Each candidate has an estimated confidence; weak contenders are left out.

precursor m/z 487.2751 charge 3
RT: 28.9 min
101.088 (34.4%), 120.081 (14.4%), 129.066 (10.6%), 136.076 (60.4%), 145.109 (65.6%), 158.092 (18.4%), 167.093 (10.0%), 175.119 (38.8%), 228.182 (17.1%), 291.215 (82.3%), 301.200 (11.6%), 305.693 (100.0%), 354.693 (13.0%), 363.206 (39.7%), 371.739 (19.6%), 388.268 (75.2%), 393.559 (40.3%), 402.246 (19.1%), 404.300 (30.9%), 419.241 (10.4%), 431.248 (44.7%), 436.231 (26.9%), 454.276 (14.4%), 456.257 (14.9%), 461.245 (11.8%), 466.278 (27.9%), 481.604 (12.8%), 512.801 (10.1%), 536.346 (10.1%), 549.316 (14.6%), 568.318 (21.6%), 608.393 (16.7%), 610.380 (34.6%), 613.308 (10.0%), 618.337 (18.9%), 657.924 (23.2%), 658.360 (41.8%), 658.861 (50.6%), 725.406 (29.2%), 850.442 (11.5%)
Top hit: [iTRAQ4plex]-YQISVN[Deamidated]K[iTRAQ4plex]YR
Est. probability: 0.98
Formula: C61[13C]6H106N16[15N]2O18
Theoretical neutral mass: 1458.8074 Da
Precursor mass error: -2.7 ppm
Bonds covered: 5 of 8
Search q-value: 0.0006
From protein: Fibrinogen beta chain (FGB, P02675)
Protein's organism: Homo sapiens
Precursor neutral mass: 1458.803 Da
Order not shown by the fragments: Y1-Q2, S4-V5, K7-Y8
Explained peaks: [(136.08, "Imm-Y"), (145.11, "intact tag"), (158.09, "y1-NH3+"), (175.12, "y1+"), (305.69, "y3++"), (354.69, "y4-NH3++"), (363.21, "y4++"), (436.23, "b2+"), (456.26, "y6++"), (481.60, "parent-NH3+++"), (512.80, "y7++"), (549.32, "b3+"), (568.32, "y8-NH3++"), (610.38, "y3+"), (618.34, "b4-H2O+"), (725.41, "y4+"), (850.44, "b6+")]

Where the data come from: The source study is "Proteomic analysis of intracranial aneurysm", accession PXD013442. The biological source of the sample is Homo sapiens. The sample: material: brain vessel tissue; groups in itraq mix: control and three intracranial aneurysm subgroups (pooled). Protease used: trypsin. Instrument and fragmentation method: LTQ Orbitrap, HCD.